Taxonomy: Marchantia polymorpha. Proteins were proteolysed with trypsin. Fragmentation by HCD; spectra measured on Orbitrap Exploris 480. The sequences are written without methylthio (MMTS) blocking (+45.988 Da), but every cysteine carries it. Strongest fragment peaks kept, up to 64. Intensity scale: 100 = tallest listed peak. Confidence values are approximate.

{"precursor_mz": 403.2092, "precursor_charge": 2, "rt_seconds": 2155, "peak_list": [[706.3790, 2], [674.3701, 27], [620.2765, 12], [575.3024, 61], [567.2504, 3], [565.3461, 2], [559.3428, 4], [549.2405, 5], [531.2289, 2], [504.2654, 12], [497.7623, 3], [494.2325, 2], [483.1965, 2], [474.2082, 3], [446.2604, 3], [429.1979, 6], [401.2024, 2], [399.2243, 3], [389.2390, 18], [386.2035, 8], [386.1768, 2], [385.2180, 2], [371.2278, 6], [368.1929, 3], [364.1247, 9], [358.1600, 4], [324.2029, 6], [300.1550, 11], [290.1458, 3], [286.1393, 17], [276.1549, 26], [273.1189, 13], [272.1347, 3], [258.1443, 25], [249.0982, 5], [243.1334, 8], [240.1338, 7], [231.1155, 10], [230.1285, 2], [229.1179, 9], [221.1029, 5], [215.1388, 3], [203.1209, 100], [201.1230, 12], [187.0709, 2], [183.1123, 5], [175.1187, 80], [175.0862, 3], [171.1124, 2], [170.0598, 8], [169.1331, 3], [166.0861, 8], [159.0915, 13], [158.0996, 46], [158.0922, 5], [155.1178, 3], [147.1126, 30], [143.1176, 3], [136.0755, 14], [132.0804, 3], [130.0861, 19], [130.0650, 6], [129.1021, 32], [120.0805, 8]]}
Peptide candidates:
1. MVADIEK	near certain
Mods: none
Intensity explained: 58%
Bonds covered: 6 of 6
Neutral mass: 804.404 Da
Order not shown by the fragments: none
Peak annotations: 203.12 = a2, 575.30 = y5, 129.10 = y1-H2O, 147.11 = y1, 674.37 = y6, 276.15 = y2, 258.14 = y2-H2O, 130.09 = y1-NH3, 389.24 = y3, 286.14 = int. VAD, 201.12 = int. DI-CO, 504.27 = y4, 300.16 = int. ADI, 231.12 = b2, 229.12 = int. DI, 243.13 = int. IE, 371.23 = y3-H2O, 429.20 = int. ADIE, 358.16 = int. DIE, 143.12 = int. VA-CO, 215.14 = int. IE-CO, 399.22 = int. VADI, 187.07 = int. AD, 171.11 = int. VA